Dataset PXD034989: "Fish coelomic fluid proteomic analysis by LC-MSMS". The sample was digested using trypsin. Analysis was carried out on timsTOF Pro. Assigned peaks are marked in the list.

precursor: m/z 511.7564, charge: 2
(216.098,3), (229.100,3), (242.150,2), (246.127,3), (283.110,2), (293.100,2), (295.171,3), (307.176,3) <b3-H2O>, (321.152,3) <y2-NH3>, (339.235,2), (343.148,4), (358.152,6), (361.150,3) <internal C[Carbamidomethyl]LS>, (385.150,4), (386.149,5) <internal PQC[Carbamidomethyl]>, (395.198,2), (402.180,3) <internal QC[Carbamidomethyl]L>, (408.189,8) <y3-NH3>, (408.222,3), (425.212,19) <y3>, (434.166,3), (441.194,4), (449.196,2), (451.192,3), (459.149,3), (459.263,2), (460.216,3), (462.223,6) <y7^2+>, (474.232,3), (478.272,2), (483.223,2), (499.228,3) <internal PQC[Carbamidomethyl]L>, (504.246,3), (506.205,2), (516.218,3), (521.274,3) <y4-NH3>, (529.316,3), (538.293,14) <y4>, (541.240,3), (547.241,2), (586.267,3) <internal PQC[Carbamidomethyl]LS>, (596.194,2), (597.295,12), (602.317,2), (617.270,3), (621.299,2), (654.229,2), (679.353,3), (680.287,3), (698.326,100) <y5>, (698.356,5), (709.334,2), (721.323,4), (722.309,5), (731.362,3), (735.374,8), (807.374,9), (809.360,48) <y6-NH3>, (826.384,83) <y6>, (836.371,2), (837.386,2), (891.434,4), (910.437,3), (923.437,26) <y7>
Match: VPQC[Carbamidomethyl]LSYR
ID confidence: 99%
Also possible: none
Modified residues: carbamidomethylation on C4 | Calculated mass: 1021.5015 Da | Precursor mass error: -3.2 ppm | Intensity explained: 67% | Backbone bonds with an ion: 5 of 7 | Neutral mass: 1021.498 Da | Order not shown by the fragments: S6-R8